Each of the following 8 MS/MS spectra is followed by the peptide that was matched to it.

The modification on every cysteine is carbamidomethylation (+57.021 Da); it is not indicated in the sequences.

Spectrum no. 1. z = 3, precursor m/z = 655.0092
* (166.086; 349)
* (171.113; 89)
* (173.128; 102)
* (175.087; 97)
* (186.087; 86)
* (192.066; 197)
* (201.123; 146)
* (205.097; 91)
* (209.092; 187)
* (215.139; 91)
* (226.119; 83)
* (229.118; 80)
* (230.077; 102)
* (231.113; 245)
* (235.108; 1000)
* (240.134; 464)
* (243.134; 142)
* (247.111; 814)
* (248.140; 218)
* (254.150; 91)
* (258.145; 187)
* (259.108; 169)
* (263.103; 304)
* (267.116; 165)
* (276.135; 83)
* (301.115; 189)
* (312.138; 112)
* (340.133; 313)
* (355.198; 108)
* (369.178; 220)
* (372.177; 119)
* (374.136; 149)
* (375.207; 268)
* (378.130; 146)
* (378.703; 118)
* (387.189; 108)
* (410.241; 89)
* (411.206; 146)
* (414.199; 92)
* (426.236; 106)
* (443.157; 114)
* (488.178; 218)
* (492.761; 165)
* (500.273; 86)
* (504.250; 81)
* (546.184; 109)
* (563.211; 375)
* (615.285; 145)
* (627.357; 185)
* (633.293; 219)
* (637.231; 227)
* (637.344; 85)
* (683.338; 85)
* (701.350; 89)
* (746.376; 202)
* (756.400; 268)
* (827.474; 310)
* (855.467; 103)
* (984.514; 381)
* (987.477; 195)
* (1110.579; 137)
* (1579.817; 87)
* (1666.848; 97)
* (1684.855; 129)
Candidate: KLRNDEVEINEKESIF
Probability: 90%
Alternatives: none in contention
Share of listed intensity explained: 18%
Fragment ions:
- 166.09: y1
- 627.36: b5
- 756.40: b6
- 378.70: b6^2+
- 855.47: b7
- 984.51: b8
- 492.76: b8^2+
- 1684.86: b14
- 1579.82: b13-18
- 1666.85: b14-18
- 827.47: a7

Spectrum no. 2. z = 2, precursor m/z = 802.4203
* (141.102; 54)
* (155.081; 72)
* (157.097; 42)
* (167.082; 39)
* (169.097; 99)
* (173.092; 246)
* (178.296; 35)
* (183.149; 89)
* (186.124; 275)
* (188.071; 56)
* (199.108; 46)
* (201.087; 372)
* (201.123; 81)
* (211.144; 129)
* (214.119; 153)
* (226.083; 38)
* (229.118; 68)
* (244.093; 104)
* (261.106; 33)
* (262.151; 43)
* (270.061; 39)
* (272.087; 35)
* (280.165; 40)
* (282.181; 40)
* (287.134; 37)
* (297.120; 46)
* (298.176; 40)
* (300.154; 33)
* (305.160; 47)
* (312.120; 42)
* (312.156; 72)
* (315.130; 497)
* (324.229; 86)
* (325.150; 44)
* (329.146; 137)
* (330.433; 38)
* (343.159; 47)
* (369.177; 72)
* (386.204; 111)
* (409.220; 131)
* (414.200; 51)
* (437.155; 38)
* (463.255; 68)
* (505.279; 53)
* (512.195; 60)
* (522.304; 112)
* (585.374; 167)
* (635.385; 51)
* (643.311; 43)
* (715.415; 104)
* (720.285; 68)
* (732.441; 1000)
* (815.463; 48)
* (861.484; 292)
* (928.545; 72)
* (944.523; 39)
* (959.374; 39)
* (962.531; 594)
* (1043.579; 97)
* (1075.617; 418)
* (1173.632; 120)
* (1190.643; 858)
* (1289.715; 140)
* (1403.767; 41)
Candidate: AENVDLTEPILSRF
Probability: 99%
Alternatives: none in contention
Share of listed intensity explained: 79%
Fragment ions:
- 409.22: y3
- 522.30: y4
- 635.39: y5
- 732.44: y6
- 861.48: y7
- 962.53: y8
- 1075.62: y9
- 1190.64: y10
- 1289.72: y11
- 1403.77: y12
- 201.09: b2
- 315.13: b3
- 414.20: b4
- 305.16: y2-17
- 505.28: y4-17
- 715.42: y6-17
- 944.52: y8-18
- 297.12: b3-18
- 512.20: b5-17
- 173.09: a2
- 287.13: a3
- 386.20: a4
- 183.15: int. PI-28
- 186.12: int. NV-28
- 201.12: int. LS
- 211.14: int. PI
- 214.12: int. NV
- 226.08: int. EN-18
- 229.12: int. DL
- 244.09: int. EN
- 324.23: int. PIL
- 325.15: int. ENV-18
- 329.15: int. NVD
- 343.16: int. ENV

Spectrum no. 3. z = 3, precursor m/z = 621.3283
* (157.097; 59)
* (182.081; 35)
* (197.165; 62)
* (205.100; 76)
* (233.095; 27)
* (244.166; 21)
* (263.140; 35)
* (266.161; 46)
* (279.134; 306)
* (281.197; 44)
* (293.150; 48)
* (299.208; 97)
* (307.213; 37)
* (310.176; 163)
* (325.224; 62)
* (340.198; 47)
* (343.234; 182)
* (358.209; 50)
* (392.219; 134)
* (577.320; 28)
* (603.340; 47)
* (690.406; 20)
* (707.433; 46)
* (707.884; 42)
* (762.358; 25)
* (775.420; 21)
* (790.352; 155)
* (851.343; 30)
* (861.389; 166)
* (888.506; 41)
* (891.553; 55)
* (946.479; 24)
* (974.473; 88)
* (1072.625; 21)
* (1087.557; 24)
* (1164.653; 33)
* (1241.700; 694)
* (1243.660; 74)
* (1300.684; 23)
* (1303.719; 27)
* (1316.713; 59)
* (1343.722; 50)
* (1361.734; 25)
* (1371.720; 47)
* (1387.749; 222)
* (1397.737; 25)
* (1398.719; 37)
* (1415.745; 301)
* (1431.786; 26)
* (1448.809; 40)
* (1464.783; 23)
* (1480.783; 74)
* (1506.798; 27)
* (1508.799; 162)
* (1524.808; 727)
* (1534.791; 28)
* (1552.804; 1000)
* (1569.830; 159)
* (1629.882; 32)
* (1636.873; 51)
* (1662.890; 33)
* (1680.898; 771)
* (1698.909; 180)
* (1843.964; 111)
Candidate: TMQRSGEAIIRTAHKY
Probability: 99%
Alternatives: none in contention
Share of listed intensity explained: 57%
Fragment ions:
- 182.08: y1
- 310.18: y2
- 775.42: y6
- 888.51: y7
- 1072.63: y9
- 1629.88: y14
- 233.10: b2
- 790.35: b7
- 861.39: b8
- 974.47: b9
- 1087.56: b10
- 1243.66: b11
- 1415.75: b13
- 1552.80: b14
- 1680.90: b15
- 293.15: y2-17
- 1397.74: b13-18
- 1398.72: b13-17
- 1534.79: b14-18
- 1662.89: b15-18
- 205.10: a2
- 762.36: a7
- 946.48: a9
- 1387.75: a13
- 1524.81: a14
- 266.16: int. HK

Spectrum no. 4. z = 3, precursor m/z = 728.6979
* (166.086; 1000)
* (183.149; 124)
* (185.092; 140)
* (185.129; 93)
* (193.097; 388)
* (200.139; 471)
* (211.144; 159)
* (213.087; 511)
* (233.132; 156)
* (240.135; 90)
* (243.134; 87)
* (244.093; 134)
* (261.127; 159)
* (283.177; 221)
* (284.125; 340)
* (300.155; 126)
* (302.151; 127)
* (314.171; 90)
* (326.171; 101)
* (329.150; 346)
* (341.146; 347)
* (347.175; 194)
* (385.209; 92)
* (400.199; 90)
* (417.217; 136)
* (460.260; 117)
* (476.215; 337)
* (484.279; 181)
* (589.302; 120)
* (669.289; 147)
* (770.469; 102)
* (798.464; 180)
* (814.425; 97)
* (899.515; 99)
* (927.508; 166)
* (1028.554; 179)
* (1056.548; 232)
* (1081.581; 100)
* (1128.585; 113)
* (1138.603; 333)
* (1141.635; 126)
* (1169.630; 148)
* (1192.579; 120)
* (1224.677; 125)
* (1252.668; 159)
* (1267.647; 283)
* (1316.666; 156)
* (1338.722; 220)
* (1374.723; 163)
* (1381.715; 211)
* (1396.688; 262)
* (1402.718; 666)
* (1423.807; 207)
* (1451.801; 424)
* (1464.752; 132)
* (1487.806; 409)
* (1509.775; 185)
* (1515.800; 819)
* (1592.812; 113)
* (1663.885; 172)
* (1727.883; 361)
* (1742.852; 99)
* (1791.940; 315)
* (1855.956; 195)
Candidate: AKM(+15.99)LEEGNFRPIIPDAGYF
Probability: 99%
Alternatives: none in contention
Share of listed intensity explained: 51%
Fragment ions:
- 166.09: y1
- 329.15: y2
- 669.29: y6
- 200.14: b2
- 347.18: b3
- 460.26: b4
- 589.30: b5
- 1192.58: b10
- 1402.72: b12
- 1515.80: b13
- 1727.88: b15
- 283.18: b3-64
- 1128.59: b10-64
- 1338.72: b12-64
- 1451.80: b13-64
- 1663.89: b15-64
- 1791.94: b17-64
- 1374.72: a12
- 1487.81: a13
- 244.09: int. DAG
- 284.13: int. PDA
- 326.17: int. IPD
- 341.15: int. PDAG

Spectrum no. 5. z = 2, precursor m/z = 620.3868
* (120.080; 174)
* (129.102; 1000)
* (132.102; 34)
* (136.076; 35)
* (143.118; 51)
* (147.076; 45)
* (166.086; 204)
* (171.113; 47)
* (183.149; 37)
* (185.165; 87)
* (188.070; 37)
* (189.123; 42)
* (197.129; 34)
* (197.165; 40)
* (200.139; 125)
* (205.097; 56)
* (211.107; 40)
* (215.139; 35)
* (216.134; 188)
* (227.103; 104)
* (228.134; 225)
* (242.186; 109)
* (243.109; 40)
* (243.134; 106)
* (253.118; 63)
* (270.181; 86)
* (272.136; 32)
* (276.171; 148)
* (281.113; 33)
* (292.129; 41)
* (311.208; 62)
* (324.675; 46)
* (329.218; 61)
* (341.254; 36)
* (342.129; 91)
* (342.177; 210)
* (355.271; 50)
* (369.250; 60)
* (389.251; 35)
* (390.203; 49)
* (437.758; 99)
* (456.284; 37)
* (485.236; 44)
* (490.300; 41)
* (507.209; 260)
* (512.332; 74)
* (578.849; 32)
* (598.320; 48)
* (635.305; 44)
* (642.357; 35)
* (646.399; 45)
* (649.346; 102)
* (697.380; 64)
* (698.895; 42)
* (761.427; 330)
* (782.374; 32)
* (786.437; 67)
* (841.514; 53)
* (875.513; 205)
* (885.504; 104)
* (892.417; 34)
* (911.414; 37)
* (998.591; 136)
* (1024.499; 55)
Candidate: IKIVKSDGPIGL
Probability: 90%
Alternatives: none in contention
Share of listed intensity explained: 11%
Fragment ions:
- 132.10: y1
- 189.12: y2
- 456.28: y5
- 786.44: y8
- 885.50: y9
- 998.59: y10
- 242.19: b2
- 355.27: b3
- 841.51: b8
- 171.11: y2-18

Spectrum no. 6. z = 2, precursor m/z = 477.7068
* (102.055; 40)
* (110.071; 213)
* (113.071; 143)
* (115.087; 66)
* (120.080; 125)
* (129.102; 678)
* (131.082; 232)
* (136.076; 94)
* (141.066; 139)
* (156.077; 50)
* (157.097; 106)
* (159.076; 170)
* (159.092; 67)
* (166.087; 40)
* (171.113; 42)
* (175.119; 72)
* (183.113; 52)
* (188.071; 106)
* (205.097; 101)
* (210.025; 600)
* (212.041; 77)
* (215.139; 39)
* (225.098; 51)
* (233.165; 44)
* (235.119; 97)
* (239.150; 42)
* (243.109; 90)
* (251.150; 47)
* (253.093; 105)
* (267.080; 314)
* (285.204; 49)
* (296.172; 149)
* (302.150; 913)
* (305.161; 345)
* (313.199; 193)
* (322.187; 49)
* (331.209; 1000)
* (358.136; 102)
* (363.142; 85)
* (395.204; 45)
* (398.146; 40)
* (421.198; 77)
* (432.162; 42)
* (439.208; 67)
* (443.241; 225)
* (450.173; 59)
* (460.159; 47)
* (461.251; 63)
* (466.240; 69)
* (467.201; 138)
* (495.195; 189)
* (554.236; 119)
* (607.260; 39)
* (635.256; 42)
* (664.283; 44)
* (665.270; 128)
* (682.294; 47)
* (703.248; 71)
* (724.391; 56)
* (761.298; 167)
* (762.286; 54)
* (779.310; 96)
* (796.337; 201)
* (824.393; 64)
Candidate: GTNQDHPW
Probability: 99%
Alternatives: none in contention
Share of listed intensity explained: 32%
Fragment ions:
- 205.10: y1
- 302.15: y2
- 439.21: y3
- 554.24: y4
- 682.29: y5
- 796.34: y6
- 159.08: b2
- 421.20: y3-18
- 664.28: y5-18
- 665.27: y5-17
- 779.31: y6-17
- 141.07: b2-18
- 635.26: b6-18
- 131.08: a2
- 358.14: int. NQD
- 495.20: int. NQDH
- 110.07: H immonium
- 159.09: W immonium

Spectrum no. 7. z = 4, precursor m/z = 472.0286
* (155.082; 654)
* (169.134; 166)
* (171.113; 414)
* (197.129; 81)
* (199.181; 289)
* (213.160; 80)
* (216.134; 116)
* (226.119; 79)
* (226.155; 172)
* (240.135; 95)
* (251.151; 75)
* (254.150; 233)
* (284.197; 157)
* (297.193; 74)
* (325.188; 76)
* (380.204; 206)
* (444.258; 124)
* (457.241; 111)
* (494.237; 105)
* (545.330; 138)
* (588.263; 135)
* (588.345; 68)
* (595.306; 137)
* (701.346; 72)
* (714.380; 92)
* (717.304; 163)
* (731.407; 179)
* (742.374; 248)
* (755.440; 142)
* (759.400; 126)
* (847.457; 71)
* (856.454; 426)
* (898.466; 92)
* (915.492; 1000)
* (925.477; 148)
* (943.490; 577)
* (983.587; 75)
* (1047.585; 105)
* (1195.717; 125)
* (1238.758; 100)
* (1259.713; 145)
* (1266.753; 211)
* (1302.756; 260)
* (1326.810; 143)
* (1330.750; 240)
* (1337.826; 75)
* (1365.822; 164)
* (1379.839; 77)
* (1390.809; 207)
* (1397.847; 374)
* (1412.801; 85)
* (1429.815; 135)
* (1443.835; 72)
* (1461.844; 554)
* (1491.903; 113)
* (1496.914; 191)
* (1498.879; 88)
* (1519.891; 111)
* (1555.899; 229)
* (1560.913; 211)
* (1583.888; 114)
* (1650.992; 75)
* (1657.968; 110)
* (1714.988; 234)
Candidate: GLGPVASKKKQM(+15.99)VKDGLL
Probability: 99%
Alternatives: none in contention
Share of listed intensity explained: 32%
Fragment ions:
- 545.33: y5
- 1047.59: y9
- 588.35: y10^2+
- 1390.81: y12
- 1461.84: y13
- 1560.91: y14
- 1657.97: y15
- 1714.99: y16
- 171.11: b2
- 325.19: b4
- 1583.89: b15
- 284.20: y3-18
- 983.59: y9-64
- 1326.81: y12-64
- 1397.85: y13-64
- 1443.84: y13-18
- 1496.91: y14-64
- 1650.99: y16-64
- 1519.89: b15-64
- 297.19: a4
- 1555.90: a15

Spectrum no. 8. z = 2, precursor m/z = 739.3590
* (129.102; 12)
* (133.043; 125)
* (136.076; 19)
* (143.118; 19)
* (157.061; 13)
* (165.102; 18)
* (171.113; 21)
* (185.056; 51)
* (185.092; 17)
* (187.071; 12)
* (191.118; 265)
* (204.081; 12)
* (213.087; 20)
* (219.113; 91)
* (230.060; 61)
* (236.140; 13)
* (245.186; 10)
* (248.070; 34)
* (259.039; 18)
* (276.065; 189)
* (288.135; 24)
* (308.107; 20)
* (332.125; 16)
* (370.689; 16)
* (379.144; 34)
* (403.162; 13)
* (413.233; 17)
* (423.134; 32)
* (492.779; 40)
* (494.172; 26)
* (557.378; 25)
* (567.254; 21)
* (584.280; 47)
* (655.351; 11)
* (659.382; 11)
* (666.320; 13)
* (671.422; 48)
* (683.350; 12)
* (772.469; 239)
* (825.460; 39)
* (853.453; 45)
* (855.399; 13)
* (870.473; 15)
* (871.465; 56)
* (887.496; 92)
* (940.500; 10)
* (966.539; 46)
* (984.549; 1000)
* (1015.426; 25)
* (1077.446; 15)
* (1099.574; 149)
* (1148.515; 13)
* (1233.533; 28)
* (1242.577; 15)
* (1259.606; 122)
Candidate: AFCDPDTNRVGIL
Probability: 99%
Alternatives: none in contention
Share of listed intensity explained: 83%
Fragment ions:
- 245.19: y2
- 557.38: y5
- 671.42: y6
- 772.47: y7
- 887.50: y8
- 984.55: y9
- 492.78: y9^2+
- 1099.57: y10
- 1259.61: y11
- 219.11: b2
- 379.14: b3
- 494.17: b4
- 1077.45: b9
- 1233.53: b11
- 870.47: y8-17
- 966.54: y9-18
- 1242.58: y11-17
- 191.12: a2
- 143.12: int. GI-28
- 171.11: int. GI
- 185.09: int. DP-28
- 213.09: int. DP
- 248.07: int. CD-28
- 276.07: int. CD
- 308.11: int. FC
- 423.13: int. FCD
- 584.28: int. PDTNR
- 683.35: int. PDTNRV
- 133.04: C(cam) immonium

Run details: The biological source of the sample is Caenorhabditis elegans. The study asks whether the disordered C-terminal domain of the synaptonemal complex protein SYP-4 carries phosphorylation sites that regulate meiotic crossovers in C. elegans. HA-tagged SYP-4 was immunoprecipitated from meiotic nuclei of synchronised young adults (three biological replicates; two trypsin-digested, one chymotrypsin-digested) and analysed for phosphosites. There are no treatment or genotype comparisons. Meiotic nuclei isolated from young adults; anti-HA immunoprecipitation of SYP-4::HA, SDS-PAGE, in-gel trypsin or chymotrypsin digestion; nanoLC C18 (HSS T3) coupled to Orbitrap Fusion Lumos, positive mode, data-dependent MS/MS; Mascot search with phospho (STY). Protease: chymotrypsin.